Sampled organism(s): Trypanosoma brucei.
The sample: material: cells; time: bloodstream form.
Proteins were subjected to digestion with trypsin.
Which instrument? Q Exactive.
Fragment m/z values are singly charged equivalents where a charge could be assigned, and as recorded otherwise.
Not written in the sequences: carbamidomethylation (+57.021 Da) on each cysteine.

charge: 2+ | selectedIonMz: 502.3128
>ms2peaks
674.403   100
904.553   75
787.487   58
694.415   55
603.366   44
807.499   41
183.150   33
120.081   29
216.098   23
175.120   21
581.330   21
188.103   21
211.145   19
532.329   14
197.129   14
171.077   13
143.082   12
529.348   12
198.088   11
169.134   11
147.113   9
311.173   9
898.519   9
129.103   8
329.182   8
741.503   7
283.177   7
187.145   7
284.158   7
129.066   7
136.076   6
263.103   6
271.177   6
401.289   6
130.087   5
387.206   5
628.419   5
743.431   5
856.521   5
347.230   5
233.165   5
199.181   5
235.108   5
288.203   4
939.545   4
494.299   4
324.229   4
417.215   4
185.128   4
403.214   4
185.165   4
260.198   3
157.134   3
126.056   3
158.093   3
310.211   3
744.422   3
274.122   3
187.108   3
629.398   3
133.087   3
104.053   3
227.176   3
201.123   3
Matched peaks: 147.113 y1, 260.198 y2, 347.230 y3, 494.299 y4, 581.330 y5, 694.415 y6, 807.499 y7, 904.553 y8, 197.129 b2, 310.211 b3, 129.103 y1-H2O, 130.087 y1-NH3, 169.134 a2, 324.229 internal PLL, 120.081 F immonium
Proposed peptide: VPLLSFSLK
P(correct): 99%
Mods: none
Calculated monoisotopic mass: 1002.6114 Da
Source protein: GAF domain-containing protein (Tb05.30H13.220, Q57VD8)
Residues: 359-367
Organism: Trypanosoma brucei